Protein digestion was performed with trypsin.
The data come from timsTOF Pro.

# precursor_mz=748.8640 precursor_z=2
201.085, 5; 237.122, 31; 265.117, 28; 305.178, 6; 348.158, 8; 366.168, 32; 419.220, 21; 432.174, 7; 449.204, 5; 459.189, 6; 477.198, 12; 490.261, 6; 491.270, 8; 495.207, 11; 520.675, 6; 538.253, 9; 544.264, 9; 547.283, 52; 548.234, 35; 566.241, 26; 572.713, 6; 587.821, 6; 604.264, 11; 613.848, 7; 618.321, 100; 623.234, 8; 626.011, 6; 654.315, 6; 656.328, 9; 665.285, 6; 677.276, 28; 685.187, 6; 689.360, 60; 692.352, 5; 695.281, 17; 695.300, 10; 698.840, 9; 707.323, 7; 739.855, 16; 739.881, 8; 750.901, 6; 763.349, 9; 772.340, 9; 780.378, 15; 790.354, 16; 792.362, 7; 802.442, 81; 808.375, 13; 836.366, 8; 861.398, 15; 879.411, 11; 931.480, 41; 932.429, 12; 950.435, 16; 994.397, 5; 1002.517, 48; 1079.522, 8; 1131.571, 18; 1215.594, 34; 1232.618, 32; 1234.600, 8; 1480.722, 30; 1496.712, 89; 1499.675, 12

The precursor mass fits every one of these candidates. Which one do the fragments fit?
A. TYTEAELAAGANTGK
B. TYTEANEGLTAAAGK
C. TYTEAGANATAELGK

TYTEAELAAGANTGK, candidate A. The b and y ion matches total 19 for A, 8 for B and 8 for C.

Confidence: 99%
What each peak is:
618.321: y7
1496.712: precursor
802.442: y9
689.360: y8
547.283: y6
1002.517: y11
931.480: y10
548.234: b5-H2O
1215.594: y13-NH3
366.168: b3
1232.618: y13
237.122: a2
677.276: b6-H2O
265.117: b2
566.241: b5
419.220: y4
1131.571: y12
695.281: b6
790.354: b7-H2O
739.855: precursor-H2O++
950.435: b9
780.378: a7
861.398: b8-H2O
808.375: b7
932.429: b9-H2O
477.198: b4-H2O
495.207: b4
879.411: b8
538.253: a5
348.158: b3-H2O
490.261: y5
305.178: y3
201.085: internal EA